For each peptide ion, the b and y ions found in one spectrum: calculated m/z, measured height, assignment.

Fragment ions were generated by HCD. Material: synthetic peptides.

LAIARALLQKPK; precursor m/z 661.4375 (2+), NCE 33
147.113 <17> [y1] 185.128 <9> [b2] 244.166 <100> [y2] 298.213 <3> [b3] 372.261 <12> [y3]
500.319 <3> [y4] 525.351 <3> [b5] 588.385 <16> [b11(2+)] 596.388 <3> [b6] 613.403 <3> [y5]
709.472 <11> [b7] 822.556 <17> [b8] 950.615 <32> [b9] 1024.663 <3> [y9] 1078.709 <99> [b10]
1137.747 <2> [y10]

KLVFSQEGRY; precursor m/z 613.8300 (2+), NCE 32
182.081 <20> [y1] 242.186 <21> [b2] 338.182 <1> [y2] 341.255 <26> [b3] 395.204 <20> [y3]
488.323 <9> [b4] 523.293 <6> [b9(2+)] 524.246 <9> [y4] 575.355 <1> [b5] 652.305 <11> [y5]
739.337 <51> [y6] 832.456 <3> [b7] 886.405 <94> [y7] 985.474 <100> [y8] 1098.558 <44> [y9]

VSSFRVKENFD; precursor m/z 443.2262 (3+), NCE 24
134.045 <2> [y1] 187.108 <5> [b2] 281.113 <1> [y2] 527.769 <1> [y8(2+)] 571.285 <31> [y9(2+)]
597.817 <2> [b10(2+)] 614.801 <100> [y10(2+)]

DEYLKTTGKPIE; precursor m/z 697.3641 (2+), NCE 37
148.060 <5> [y1] 245.077 <100> [b2] 261.145 <16> [y2] 358.197 <55> [y3] 408.140 <69> [b3]
437.256 <5> [y8(2+)] 486.292 <6> [y4] 493.798 <1> [y9(2+)] 521.224 <10> [b4] 543.314 <7> [y5]
567.295 <9> [b10(2+)] 575.329 <3> [y10(2+)] 644.361 <7> [y6] 649.319 <2> [b5] 745.409 <17> [y7]
750.367 <12> [b6] 851.415 <3> [b7] 873.504 <18> [y8] 908.436 <3> [b8] 986.588 <6> [y9]
1036.531 <8> [b9] 1149.651 <3> [y10]

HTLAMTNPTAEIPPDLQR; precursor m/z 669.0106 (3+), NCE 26
175.119 <2> [y1] 239.114 <2> [b2] 363.201 <32> [y6(2+)] 416.262 <3> [y3] 484.237 <7> [b9(2+)]
519.755 <3> [b10(2+)] 554.276 <3> [b5] 584.277 <9> [b11(2+)] 628.341 <6> [y5] 655.323 <1> [b6]
725.394 <100> [y6] 769.366 <21> [b7] 838.478 <7> [y7] 967.521 <8> [y8] 1038.558 <10> [y9]
1167.546 <20> [b11] 1280.630 <4> [b12]

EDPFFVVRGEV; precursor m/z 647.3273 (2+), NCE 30
118.086 <4> [y1] 245.077 <14> [b2] 342.130 <6> [b3] 460.251 <21> [y4] 489.198 <6> [b4]
525.293 <98> [y9(2+)] 559.320 <45> [y5] 636.266 <7> [b5] 658.388 <70> [y6] 735.335 <4> [b6]
805.457 <100> [y7] 952.525 <35> [y8] 990.504 <2> [b8] 1047.526 <2> [b9] 1049.578 <23> [y9]

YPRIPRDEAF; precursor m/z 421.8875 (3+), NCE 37
166.086 <69> [y1] 261.123 <1> [b2] 392.235 <9> [b6(2+)] 417.224 <6> [b3] 424.219 <6> [y7(2+)]
449.748 <100> [b7(2+)] 481.193 <2> [y4] 514.270 <90> [b8(2+)] 530.309 <4> [b4] 549.788 <8> [b9(2+)]
550.796 <35> [y9(2+)] 734.347 <7> [y6] 847.431 <10> [y7] 1027.532 <2> [b8]

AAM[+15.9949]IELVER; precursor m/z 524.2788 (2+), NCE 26
143.081 <13> [b2] 175.119 <9> [y1] 290.117 <61> [b3] 304.162 <16> [y2] 403.201 <10> [b4]
403.230 <19> [y3] 453.242 <89> [y7(2+)] 488.760 <23> [y8(2+)] 516.314 <36> [y4] 532.244 <10> [b5]
645.357 <87> [y5] 744.396 <2> [b7] 758.441 <100> [y6] 873.439 <1> [b8] 905.476 <26> [y7]

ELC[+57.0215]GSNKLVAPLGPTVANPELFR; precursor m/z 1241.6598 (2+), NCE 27
175.119 <6> [y1] 435.271 <5> [y3] 547.218 <4> [b5] 661.261 <4> [b6] 661.367 <13> [y5]
775.410 <6> [y6] 789.356 <6> [b7] 846.447 <7> [y7] 902.440 <25> [b8] 911.533 <5> [y17(2+)]
1001.508 <48> [b9] 1040.581 <5> [y20(2+)] 1072.546 <61> [b10] 1120.596 <9> [y21(2+)] 1143.616 <12> [y10]
1200.637 <20> [y11] 1282.682 <9> [b12] 1339.704 <4> [b13] 1410.774 <100> [y13] 1481.811 <60> [y14]
1580.880 <24> [y15] 1693.964 <17> [y16]

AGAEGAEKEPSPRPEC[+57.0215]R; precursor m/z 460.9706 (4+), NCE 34
129.066 <23> [b2] 175.119 <4> [y1] 200.103 <3> [b3] 301.148 <2> [y7(3+)] 329.146 <2> [b4]
335.150 <15> [y2] 386.167 <2> [b5] 407.703 <6> [y6(2+)] 419.212 <2> [y10(3+)] 451.219 <4> [y7(2+)]
485.905 <4> [y12(3+)] 499.745 <100> [y8(2+)] 504.912 <27> [y13(3+)] 547.927 <14> [y14(3+)] 556.255 <1> [b16(3+)]
561.245 <7> [y4] 564.267 <22> [y9(2+)] 571.606 <10> [y15(3+)] 590.613 <28> [y16(3+)] 628.314 <33> [y10(2+)]
692.836 <27> [y11(2+)] 728.354 <13> [y12(2+)] 756.865 <43> [y13(2+)] 821.386 <11> [y14(2+)] 998.484 <1> [y8]

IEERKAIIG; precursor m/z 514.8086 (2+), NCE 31
189.123 <45> [y2] 243.134 <34> [b2] 302.207 <15> [y3] 364.208 <29> [b6(2+)] 393.745 <44> [y7(2+)]
420.751 <55> [b7(2+)] 458.267 <94> [y8(2+)] 501.340 <9> [y5] 656.373 <24> [b5] 727.410 <100> [b6]
786.483 <56> [y7] 840.494 <51> [b7] 915.526 <84> [y8]

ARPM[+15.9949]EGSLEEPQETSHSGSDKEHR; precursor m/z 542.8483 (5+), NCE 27
175.119 <2> [y1] 228.146 <7> [b2] 285.161 <2> [y4(2+)] 301.142 <3> [b5(2+)] 312.178 <4> [y2]
329.652 <7> [b6(2+)] 373.169 <9> [b7(2+)] 414.194 <2> [y11(3+)] 429.711 <3> [b8(2+)] 441.220 <1> [y3]
457.208 <1> [y12(3+)] 458.218 <2> [y8(2+)] 472.234 <4> [b4] 494.232 <10> [b9(2+)] 499.894 <1> [y13(3+)]
526.747 <3> [y9(2+)] 532.245 <100> [y14(3+)] 558.753 <3> [b10(2+)] 570.263 <7> [y10(2+)] 575.259 <4> [y15(3+)]
601.276 <4> [b5] 618.273 <7> [y16(3+)] 620.787 <9> [y11(2+)] 655.968 <4> [y17(3+)] 658.298 <5> [b6]
676.297 <3> [b19(3+)] 684.979 <2> [y18(3+)] 685.308 <14> [y12(2+)] 745.330 <15> [b7] 749.337 <5> [y13(2+)]
797.864 <27> [y14(2+)] 828.396 <1> [y7] 858.414 <6> [b8] 862.385 <4> [y15(2+)] 915.428 <1> [y8]
926.906 <5> [y16(2+)] 987.456 <3> [b9] 1116.499 <2> [b10]

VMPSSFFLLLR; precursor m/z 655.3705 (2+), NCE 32
175.119 <8> [y1] 231.116 <11> [b2] 288.203 <5> [y2] 401.287 <9> [y3] 514.371 <13> [y4]
540.316 <64> [y9(2+)] 605.836 <3> [y10(2+)] 661.440 <25> [y5] 808.508 <18> [y6] 895.540 <49> [y7]
982.572 <54> [y8] 1079.625 <100> [y9]

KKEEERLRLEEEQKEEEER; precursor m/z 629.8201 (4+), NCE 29
129.102 <100> [b2(2+)] 175.119 <50> [y1] 304.162 <75> [y2] 474.225 <25> [y7(2+)] 562.247 <50> [y4]
609.330 <75> [b14(3+)] 652.345 <50> [b15(3+)] 667.999 <50> [y15(3+)] 691.289 <100> [y5] 738.373 <50> [b17(3+)]
754.028 <50> [y17(3+)] 785.415 <100> [b12(2+)] 796.726 <75> [y18(3+)] 849.444 <50> [b13(2+)] 913.510 <25> [b7]